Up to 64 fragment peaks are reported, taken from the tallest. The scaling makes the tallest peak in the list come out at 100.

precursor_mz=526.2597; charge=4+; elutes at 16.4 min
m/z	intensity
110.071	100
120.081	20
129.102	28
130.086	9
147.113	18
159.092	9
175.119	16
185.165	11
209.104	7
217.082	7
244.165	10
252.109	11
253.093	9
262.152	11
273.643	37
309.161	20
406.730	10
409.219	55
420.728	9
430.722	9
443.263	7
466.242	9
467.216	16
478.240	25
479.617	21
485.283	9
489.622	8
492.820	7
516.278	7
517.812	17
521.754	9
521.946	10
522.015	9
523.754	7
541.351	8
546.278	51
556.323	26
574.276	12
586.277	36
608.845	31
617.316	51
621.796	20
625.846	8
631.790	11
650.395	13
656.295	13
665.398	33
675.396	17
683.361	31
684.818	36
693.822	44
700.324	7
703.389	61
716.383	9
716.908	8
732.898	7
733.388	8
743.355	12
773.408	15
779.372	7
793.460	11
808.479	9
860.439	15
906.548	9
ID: TRQVAFHDTDASGVAHFSR
Confidence: 0.99
Modified residues: none | Formula: C90H136N30O29 | Theoretical neutral mass: 2101.0089 Da | Precursor error: +0.4 ppm | Bond coverage: 15 of 18 | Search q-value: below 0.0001 | From protein: Thioesterase superfamily protein (Amuc_0310, B2UMU6) | Protein's organism: Akkermansia muciniphila | Observed mass: 2101.010 Da | Order not fixed by the main ion series: T1-V4
Assigned peaks: 175.119 y1 | 262.152 y2 | 409.219 y3 | 546.278 y4 | 273.643 y4++ | 617.316 y5 | 309.161 y5++ | 716.383 y6 | 773.408 y7 | 860.439 y8 | 430.722 y8++ | 466.242 y9++ | 523.754 y10++ | 574.276 y11++ | 631.790 y12++ | 700.324 y13++ | 467.216 y13+++ | 485.283 b4 | 556.323 b5 | 703.389 b6 | 420.728 b7++ | 478.240 b8++ | 586.277 b10++ | 621.796 b11++ | 693.822 b13++ | 743.355 b14++ | 684.818 b13-H2O++ | 675.396 a6 | 521.754 prec-H2O++++ | 209.104 int. AH | 217.082 int. DT | 253.093 int. HD | 110.071 immonium H | 120.081 immonium F

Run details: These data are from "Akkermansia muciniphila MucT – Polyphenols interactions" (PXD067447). The sample was obtained from Akkermansia muciniphila ATCC BAA-835. Recorded for this sample: strain: MucT (ATCC BAA-835); material: cells; medium: basal medium; treatment: vehicle control; time: 21 h. The enzyme used for digestion was trypsin. The spectra come from Orbitrap Exploris 480, and fragmentation was by HCD.